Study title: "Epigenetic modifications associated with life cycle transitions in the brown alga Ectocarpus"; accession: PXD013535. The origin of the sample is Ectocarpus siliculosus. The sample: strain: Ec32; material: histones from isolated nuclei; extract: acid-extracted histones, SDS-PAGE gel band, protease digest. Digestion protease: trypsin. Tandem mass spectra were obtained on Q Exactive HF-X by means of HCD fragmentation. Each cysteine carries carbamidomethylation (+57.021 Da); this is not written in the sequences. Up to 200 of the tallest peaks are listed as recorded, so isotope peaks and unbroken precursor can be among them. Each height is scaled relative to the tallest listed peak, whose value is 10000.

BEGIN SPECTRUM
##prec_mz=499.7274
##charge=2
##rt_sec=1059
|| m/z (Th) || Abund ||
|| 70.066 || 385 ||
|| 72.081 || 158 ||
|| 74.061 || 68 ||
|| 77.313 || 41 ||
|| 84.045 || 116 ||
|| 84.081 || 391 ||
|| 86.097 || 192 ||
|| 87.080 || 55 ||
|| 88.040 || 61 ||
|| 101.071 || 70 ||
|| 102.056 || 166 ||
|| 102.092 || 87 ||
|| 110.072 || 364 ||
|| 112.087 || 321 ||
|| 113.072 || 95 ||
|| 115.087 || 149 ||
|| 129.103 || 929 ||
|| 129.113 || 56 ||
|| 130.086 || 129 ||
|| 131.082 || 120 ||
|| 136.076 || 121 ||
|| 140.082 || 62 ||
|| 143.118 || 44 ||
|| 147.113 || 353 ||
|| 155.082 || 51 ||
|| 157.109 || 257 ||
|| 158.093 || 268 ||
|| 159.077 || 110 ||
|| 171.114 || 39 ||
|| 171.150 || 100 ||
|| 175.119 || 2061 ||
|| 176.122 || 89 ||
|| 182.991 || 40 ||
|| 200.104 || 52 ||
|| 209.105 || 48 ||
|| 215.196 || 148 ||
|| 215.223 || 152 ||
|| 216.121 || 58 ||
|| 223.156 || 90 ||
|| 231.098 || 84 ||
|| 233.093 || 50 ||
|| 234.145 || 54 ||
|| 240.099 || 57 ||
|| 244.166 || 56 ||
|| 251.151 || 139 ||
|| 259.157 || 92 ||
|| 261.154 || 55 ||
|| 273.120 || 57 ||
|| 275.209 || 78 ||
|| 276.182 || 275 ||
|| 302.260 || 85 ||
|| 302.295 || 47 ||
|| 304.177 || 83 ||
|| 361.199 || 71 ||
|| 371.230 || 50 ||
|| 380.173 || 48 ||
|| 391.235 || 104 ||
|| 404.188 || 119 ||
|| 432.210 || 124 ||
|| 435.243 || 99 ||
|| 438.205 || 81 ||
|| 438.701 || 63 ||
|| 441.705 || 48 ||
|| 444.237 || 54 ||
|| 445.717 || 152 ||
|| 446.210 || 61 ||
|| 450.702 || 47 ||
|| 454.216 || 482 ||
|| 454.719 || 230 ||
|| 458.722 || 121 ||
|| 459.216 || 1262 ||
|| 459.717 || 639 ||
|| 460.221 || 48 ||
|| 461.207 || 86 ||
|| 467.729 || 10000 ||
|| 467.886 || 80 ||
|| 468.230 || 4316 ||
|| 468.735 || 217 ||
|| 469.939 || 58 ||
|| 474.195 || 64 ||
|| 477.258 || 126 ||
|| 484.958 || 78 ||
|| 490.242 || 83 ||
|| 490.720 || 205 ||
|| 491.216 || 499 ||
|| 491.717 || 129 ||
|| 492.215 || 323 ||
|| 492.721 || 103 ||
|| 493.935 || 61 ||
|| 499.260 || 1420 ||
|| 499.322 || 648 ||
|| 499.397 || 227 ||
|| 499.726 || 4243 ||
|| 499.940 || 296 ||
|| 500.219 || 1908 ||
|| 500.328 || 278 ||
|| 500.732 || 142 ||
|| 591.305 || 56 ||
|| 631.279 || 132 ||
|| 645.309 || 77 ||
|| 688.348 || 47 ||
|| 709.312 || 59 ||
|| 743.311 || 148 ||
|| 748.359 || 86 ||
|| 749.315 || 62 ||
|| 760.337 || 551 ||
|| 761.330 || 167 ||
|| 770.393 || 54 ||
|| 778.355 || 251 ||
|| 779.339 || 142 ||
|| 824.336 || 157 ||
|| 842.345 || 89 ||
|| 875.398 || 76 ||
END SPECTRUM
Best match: RFGM(+15.99)SNDR
P(correct): 90%
Modified residues: oxidation on M4 | Formula: C39H63N15O14S | Precursor error: +0.3 ppm | Share of listed intensity explained: 60% | Backbone bonds with an ion: 7 of 7 | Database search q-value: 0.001 | Protein's organism: Ectocarpus siliculosus | Observed mass: 997.440 Da | Order not shown by the fragments: none
Interpreted peaks:
mz,ion
467.729,prec-CH4SO++
468.230,prec-CH4SO++ 13C
499.726,prec++
175.119,y1
760.337,b7-CH4SO
491.216,y4
492.215,y4 13C
112.087,Imm-R-NH3
276.182,a2
158.093,y1-NH3
157.109,y1-H2O
468.735,prec-CH4SO++ 13C2
490.720,prec-H2O++
824.336,b7
631.279,y6-CH4SO
404.188,y3
842.345,y7
176.122,y1 13C
304.177,b2
645.309,b6-CH4SO
361.199,b3
474.195,y4-NH3
88.040,Imm-D
709.312,b6
273.120,y2-NH3
129.113,a1
444.237,b4-CH4SO